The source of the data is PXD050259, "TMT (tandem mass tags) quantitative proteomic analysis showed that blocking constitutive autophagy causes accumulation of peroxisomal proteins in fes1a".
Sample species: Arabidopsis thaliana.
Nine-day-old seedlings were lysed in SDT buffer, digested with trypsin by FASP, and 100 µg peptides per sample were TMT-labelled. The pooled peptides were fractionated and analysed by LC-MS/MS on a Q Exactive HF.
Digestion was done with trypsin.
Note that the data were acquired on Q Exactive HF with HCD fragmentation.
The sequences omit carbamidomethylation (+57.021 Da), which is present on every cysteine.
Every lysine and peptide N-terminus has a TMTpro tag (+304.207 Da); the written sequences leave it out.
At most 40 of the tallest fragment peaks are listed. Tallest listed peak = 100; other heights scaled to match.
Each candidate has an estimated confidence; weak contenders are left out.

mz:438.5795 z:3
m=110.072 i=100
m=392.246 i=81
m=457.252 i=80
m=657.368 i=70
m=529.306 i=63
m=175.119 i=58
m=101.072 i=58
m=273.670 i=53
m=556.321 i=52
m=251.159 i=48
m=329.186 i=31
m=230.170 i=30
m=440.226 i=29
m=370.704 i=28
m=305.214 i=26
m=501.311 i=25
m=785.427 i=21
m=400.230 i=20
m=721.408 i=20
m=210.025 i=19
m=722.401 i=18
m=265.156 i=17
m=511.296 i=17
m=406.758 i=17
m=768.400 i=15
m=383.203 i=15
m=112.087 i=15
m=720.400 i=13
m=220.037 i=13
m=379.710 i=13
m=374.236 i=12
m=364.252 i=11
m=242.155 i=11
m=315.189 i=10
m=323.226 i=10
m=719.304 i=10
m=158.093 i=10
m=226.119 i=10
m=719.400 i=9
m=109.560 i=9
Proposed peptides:
#1 SHQTVGPQR, probability 0.99
PTMs: only the fixed ones | Elemental formula: C49[13C]7H93N17[15N]2O17 | Matched intensity: 74% | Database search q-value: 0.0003 | Measured neutral mass: 1312.717 Da | Order taken from the database: P7-Q8
Matched peaks: 101.072: Imm-Q; 110.072: Imm-H; 112.087: Imm-R-NH3; 158.093: y1-NH3; 175.119: y1; 226.119: internal PQ; 265.156: b2^2; 305.214: whole tag; 329.186: b3^2; 364.252: a1; 370.704: b4-H2O^2; 379.710: b4^2; 383.203: y3-NH3; 392.246: b1; 400.230: y3; 440.226: y4-NH3; 457.252: y4; 501.311: a2; 511.296: b2-H2O; 529.306: b2; 556.321: y5; 657.368: b3; 768.400: y7-NH3; 785.427: y7